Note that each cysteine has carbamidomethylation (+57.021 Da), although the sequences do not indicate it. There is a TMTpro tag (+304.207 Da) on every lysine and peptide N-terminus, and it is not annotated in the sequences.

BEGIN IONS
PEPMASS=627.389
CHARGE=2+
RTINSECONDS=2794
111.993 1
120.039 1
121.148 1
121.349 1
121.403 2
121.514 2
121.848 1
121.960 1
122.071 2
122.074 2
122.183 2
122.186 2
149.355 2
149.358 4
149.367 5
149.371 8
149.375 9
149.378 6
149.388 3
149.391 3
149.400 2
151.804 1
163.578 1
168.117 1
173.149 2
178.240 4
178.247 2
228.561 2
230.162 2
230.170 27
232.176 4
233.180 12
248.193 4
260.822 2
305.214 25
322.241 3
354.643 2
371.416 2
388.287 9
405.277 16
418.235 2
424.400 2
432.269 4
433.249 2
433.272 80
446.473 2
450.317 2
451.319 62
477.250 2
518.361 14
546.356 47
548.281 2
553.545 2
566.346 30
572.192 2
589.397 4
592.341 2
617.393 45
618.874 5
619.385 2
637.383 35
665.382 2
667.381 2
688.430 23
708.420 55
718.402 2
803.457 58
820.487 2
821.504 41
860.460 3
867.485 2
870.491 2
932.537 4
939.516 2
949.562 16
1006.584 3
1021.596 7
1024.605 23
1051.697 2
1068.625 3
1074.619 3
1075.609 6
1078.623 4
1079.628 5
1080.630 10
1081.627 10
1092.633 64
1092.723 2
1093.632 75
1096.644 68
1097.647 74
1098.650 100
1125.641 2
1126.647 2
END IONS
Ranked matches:
  AGLAADK (0.95)
Modifications: only the fixed ones
Chemical formula: C43[13C]14H98N10[15N]4O16
Calculated monoisotopic mass: 1252.7636 Da
Intensity explained: 45%
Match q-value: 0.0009
Observed mass: 1252.763 Da
Residues the ladder does not order: A1-G2
Fragment matches: y1 451.319 | y2 566.346 | y3 637.383 | y4 708.420 | y5 821.504 | b2 433.272 | b3 546.356 | b4 617.393 | b5 688.430 | b6 803.457 | a2 405.277 | a3 518.361 | a4 589.397 | precursor-NH3++ 618.874 | whole tag 305.214

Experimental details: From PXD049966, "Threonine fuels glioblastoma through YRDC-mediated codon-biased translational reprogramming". Sample organism: Homo sapiens. Cell pellets lysed in NP-40 buffer with protease and phosphatase inhibitors; 50 µg protein trypsin-digested, TMTpro labelled, fractionated, and analysed on an Orbitrap Fusion Lumos with MS2 acquisition. Sample conditions: strain: GSC456; material: glioblastoma stem cells; health: glioblastoma; fraction: 04. Enzymatic digestion was performed using trypsin. Fragmentation was carried out by HCD, with Orbitrap Fusion Lumos as the instrument.